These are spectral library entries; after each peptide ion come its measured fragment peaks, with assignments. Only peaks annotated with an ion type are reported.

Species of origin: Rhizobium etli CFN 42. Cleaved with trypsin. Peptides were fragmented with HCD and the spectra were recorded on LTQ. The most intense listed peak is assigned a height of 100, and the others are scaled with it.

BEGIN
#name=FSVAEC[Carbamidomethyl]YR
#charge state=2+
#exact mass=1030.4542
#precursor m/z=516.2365
   mass/charge           Int.     assignment
      120.0815             61          imm F
      175.1198             37             y1
      207.1138             35             a2
      235.1086             28             b2
      316.1671             17         b3-H2O
      627.2582             37             y4
      698.2957            100             y5
      797.3640             69             y6
      884.3964             50             y7
END
Confidence: 99%